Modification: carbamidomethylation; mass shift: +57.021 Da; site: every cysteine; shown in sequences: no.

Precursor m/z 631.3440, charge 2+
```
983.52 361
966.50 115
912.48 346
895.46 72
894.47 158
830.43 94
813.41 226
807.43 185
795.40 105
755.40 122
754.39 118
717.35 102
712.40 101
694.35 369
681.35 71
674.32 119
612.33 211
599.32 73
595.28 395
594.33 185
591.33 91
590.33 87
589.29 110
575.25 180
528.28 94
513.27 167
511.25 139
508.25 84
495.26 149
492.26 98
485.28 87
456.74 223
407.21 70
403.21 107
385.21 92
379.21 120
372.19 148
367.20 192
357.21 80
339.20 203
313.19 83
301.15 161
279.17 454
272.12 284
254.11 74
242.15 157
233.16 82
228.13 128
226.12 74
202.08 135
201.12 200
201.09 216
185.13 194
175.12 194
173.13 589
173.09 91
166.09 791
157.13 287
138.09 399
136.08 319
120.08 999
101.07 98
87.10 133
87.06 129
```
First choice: EAAIQVSNVAIF
Probability correct: 0.50
Runners-up: EAAIQVSNVALF 0.50
The sequence fits with Ile and with Leu.
Observed mass: 1260.673 Da
Fragment ions (top candidate): N immonium 87.06; Q immonium 101.07; F immonium 120.08; AI-CO internal 157.13; y(1) 166.09; a(2) 173.09; AI internal 185.13; b(2) 201.09; SN internal 202.08; QV internal 228.13; IQ internal 242.15; b(3)-H2O 254.11; b(3) 272.12; y(2) 279.17; VSN internal 301.15; AIQ internal 313.19; a(4) 357.21; b(4)-H2O 367.20; SNVA internal 372.19; b(4) 385.21; b(5)-H2O 495.26; b(5) 513.27; b(6)-H2O 594.33; b(6) 612.33; b(7)-H2O 681.35; b(8)-H2O 795.40; b(8) 813.41; b(9)-H2O 894.47; b(9)-NH3 895.46; b(9) 912.48; b(10)-NH3 966.50; b(10) 983.52

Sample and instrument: The proteins underwent trypsin digestion. Fragmented using HCD.